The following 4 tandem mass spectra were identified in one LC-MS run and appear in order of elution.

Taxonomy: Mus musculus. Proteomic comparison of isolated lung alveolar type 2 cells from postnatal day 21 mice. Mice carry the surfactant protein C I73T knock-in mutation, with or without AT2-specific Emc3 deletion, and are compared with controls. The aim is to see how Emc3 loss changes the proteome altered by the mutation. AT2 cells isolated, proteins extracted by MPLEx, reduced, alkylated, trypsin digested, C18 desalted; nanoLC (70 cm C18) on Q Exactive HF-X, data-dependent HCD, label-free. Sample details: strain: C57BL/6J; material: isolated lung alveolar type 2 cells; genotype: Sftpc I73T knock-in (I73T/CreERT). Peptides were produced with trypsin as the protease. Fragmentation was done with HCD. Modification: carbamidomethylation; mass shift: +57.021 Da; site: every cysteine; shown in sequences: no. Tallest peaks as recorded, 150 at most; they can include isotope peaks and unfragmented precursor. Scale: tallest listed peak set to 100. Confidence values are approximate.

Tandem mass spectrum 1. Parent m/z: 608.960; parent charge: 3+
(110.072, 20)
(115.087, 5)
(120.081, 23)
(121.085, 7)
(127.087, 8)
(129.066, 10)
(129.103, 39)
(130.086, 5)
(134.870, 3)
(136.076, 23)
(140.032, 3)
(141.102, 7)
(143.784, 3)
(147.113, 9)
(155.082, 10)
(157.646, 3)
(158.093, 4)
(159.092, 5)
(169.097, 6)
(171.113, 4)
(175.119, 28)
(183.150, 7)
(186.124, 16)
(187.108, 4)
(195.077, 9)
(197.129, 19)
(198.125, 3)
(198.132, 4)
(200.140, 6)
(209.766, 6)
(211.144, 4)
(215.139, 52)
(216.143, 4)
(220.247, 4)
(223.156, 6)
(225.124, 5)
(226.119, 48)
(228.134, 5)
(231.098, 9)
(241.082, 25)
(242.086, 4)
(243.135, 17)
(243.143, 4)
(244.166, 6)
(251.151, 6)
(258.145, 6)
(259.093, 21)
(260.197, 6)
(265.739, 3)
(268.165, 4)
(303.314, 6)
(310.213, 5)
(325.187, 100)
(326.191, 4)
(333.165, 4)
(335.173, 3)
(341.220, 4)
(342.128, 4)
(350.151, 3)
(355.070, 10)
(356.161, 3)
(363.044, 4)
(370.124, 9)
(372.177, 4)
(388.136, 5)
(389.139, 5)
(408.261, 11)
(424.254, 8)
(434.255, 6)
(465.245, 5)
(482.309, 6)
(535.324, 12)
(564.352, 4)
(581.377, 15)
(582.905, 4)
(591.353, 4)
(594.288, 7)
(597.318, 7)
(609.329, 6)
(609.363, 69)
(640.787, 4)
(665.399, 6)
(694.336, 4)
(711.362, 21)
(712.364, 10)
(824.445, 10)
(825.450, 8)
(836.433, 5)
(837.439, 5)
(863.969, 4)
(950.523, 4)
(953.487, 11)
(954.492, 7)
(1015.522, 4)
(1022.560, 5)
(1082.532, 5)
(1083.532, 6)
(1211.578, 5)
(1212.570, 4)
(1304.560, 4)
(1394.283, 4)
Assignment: EIIEEEEEINYMKR, strong, 90%
Ion assignments: a2 (215.139), y1 (175.119), imm(Y) (136.076), y5 (711.362), b2 (243.135), y7 (953.487), y6 (824.445), y5+i (712.364), internal EEE-H2O (370.124), y6+i (825.450), y7+i (954.492), y4 (597.318), y3 (434.255), y8+i (1083.532), y8 (1082.532), b2-H2O (225.124), internal EEE (388.136), y9 (1211.578), y1-NH3 (158.093), a2+i (216.143), internal IEE (372.177), y5-NH3 (694.336)

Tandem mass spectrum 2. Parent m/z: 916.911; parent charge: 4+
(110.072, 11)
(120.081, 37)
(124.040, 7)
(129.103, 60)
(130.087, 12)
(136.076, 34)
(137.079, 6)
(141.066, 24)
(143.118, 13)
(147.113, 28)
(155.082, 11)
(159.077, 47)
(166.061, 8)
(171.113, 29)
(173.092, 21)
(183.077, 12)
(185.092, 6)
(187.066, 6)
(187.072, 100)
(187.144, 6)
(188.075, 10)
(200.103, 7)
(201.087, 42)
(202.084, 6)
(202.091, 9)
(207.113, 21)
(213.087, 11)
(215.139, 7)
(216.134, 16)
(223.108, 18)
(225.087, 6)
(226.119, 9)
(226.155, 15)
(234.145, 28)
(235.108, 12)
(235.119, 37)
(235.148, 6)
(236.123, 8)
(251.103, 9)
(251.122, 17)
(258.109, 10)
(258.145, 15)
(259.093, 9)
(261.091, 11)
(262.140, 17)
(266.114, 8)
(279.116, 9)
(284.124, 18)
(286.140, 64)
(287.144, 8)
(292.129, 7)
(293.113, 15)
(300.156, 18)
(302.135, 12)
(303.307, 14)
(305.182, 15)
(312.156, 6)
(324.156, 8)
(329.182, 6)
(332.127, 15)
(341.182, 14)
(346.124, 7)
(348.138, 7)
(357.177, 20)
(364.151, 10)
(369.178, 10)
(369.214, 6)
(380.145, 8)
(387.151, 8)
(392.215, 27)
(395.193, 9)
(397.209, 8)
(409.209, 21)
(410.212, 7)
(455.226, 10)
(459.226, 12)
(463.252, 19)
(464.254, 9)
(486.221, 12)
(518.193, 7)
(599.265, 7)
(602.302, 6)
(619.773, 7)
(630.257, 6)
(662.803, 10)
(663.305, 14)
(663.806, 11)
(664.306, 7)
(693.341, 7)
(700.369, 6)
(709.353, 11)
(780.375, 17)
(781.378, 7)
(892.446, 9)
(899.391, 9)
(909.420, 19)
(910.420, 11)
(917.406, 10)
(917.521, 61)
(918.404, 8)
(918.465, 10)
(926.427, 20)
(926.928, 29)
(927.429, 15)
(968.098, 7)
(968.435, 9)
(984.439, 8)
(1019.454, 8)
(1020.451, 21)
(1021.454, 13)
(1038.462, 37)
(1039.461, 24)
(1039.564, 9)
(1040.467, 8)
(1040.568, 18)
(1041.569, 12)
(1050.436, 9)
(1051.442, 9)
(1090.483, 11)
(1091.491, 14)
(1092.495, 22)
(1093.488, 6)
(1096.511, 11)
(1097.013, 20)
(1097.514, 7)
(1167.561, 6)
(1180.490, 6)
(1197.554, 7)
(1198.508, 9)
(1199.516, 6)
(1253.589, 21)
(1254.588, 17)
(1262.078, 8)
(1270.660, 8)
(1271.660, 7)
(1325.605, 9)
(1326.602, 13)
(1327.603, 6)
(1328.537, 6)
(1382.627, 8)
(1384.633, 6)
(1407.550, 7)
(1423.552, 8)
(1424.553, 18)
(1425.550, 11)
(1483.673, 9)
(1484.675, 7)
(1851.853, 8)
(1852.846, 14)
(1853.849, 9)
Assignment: GEVAEMFSYEESNPKDPAAETESKEESTEASASK, very strong, 99%
Ion assignments: b2 (187.072), b3 (286.140), y1-H2O (129.103), a2 (159.077), imm(F) (120.081), y10 (1038.462), imm(Y) (136.076), y18^2+i (926.928), y2 (234.145), y1 (147.113), y4 (392.215), y10+i (1039.461), y12 (1253.589), y10-H2O (1020.451), y18^2 (926.427), b4 (357.177), y21^2+i (1097.013), y9 (909.420), y5 (463.252), internal DPA (284.124), internal EVA (300.156), y12+i (1254.588), y8 (780.375), y2-H2O (216.134), y3 (305.182), a3 (258.145), y18^2+2i (927.429), internal AEM (332.127), y18+i (1852.846), internal PKD (341.182), y10-H2O+i (1021.454), y1-NH3 (130.087), b5 (486.221), internal AET (302.135), y9+i (910.420), y21^2 (1096.511), b2+i (188.075), internal NPKD (455.226), internal PAAE (369.178), y5+i (464.254), y14 (1483.673), y18+2i (1853.849), y10+2i (1040.467), internal SYE (380.145), b3+i (287.144), y18 (1851.853), y13 (1382.627), y8+i (781.378), y14+i (1484.675), y21^2+2i (1097.514), internal PAAETE (599.265), y7 (693.341), internal EES (346.124), y2+i (235.148), imm(Y)+i (137.079), a4 (329.182)

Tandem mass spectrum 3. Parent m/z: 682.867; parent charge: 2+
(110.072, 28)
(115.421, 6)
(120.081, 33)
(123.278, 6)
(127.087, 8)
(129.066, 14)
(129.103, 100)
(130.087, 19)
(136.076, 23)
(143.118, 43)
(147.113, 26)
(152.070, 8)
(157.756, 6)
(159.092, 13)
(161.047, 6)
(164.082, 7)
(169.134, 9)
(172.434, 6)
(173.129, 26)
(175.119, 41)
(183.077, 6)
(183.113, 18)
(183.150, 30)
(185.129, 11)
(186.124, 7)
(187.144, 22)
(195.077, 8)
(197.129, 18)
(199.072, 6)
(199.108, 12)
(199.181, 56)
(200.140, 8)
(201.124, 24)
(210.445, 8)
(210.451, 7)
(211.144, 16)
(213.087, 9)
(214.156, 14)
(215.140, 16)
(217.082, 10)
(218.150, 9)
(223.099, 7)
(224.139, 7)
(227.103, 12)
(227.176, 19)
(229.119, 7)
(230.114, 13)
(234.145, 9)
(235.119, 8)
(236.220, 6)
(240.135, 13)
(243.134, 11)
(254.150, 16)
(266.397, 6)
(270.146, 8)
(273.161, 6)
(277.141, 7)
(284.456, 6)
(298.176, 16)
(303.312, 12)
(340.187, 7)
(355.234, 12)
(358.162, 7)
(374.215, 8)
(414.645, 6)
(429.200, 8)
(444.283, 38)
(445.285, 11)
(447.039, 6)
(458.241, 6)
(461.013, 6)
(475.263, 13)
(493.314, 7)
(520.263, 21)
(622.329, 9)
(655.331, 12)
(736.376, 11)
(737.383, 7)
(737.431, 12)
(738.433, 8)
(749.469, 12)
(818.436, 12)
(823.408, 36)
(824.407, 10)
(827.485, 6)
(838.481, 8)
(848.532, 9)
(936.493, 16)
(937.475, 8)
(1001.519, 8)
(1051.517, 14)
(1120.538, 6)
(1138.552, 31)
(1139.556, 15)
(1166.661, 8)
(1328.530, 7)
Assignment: LLSDLSNFTGAAR, very strong, 99%
Ion assignments: a2 (199.181), y1 (175.119), y8 (823.408), imm(F) (120.081), y11 (1138.552), b2 (227.176), y9 (936.493), y11+i (1139.556), y10 (1051.517), y5 (475.263), internal TGA (230.114), y7 (736.376), y8+i (824.407), y6 (622.329), y4 (374.215), y7+i (737.383), y11-H2O (1120.538), y5-NH3 (458.241)

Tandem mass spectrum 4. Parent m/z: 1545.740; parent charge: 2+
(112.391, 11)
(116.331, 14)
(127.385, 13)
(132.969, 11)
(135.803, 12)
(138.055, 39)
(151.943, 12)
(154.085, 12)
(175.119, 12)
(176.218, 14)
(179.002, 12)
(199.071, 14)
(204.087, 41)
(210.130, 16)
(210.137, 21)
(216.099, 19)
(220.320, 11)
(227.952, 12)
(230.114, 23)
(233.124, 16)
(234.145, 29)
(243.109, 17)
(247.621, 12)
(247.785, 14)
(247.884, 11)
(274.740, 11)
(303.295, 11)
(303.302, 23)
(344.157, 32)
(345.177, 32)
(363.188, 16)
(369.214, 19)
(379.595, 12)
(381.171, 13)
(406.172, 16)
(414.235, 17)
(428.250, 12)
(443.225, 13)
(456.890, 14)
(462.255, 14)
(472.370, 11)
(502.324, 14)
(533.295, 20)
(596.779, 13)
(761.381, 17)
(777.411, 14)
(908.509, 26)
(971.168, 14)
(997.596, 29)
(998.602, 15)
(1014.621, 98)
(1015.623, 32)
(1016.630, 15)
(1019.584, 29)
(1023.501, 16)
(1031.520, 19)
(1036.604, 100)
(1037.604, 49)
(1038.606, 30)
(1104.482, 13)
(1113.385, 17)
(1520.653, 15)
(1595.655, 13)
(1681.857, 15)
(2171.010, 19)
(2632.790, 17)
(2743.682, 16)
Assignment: VITNQYNSPTGLYSSENISNFNNAVESK, strong, 90%
Ion assignments: y3-H2O (345.177), y2 (234.145), y5 (533.295), y20 (2171.010), y7 (761.381), y3 (363.188), y4 (462.255), b4 (428.250)